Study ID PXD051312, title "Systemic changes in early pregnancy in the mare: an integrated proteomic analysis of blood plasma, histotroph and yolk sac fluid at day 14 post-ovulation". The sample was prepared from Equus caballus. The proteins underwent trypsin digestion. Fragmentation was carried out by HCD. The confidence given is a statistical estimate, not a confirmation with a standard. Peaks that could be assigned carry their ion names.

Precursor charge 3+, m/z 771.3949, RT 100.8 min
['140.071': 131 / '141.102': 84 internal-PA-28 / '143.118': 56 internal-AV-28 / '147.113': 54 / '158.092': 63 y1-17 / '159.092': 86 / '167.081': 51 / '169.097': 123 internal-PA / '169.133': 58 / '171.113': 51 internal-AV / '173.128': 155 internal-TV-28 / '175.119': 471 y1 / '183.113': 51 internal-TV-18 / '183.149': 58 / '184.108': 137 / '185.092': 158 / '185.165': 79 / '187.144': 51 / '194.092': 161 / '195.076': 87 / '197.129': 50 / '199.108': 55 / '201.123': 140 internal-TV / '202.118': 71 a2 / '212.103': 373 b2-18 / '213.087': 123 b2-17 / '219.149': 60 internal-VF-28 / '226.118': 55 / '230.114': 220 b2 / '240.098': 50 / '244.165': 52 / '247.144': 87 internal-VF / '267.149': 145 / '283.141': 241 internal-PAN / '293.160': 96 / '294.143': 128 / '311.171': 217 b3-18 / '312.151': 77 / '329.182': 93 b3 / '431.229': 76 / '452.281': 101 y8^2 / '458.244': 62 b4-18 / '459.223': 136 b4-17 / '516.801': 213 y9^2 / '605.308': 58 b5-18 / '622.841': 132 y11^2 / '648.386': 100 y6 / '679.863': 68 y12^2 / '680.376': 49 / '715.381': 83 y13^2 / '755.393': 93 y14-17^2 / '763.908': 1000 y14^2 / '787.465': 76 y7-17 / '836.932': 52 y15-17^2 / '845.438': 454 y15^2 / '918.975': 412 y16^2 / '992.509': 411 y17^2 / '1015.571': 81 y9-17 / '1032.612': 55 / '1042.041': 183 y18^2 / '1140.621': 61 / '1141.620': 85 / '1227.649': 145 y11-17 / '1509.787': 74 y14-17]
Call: QTVFFYPANPDEVRGVFAVR, probability 0.90
Modified residues: none
Chemical formula: C108H158N28O29
Mass error: -5.2 ppm
Matched intensity: 75%
Organism: Equus caballus
Neutral mass: 2311.163 Da
Order not fixed by the main ion series: Q1-T2, P10-D11, V13-R14, G15-V19